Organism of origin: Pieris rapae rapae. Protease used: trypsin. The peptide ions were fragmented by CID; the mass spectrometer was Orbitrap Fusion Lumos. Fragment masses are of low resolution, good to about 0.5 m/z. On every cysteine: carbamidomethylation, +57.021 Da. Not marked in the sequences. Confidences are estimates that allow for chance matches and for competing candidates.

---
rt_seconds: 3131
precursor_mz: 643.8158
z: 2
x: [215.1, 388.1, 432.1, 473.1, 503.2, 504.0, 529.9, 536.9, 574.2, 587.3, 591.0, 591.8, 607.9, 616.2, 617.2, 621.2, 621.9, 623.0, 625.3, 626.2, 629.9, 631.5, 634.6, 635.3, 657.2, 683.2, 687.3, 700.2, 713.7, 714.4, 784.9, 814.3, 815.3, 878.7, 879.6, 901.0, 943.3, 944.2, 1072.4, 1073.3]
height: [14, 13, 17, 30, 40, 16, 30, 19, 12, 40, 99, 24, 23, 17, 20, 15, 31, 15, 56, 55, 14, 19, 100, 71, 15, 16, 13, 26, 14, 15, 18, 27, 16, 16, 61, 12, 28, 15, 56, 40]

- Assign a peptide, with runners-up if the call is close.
  LTEENLNYYK - secure, 99%

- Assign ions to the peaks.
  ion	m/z
p-H2O 2+	634.6
y8	1072.4
y8 M+1	1073.3
y3 or b4	473.1
y7	943.3
y6 or b7	814.3
y5 or b6	700.2
y8 2+	536.9
b6-NH3 or y5-NH3	683.2
y7 M+1	944.2
b2	215.1

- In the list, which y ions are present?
  y7 and y8.

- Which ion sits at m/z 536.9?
  m/z 536.9: y8 2+, the last 8 residues (EENLNYYK), charge 2+.

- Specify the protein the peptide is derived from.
  Metalloendopeptidase (PIBRA_LOCUS9446, A0A9P0TKE3, Pieris brassicae), residues 359 to 368; it is shared, with other genes numbering 1.

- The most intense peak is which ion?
  The ion at m/z 634.6 is p-H2O 2+, corresponding to the whole peptide after loss of water.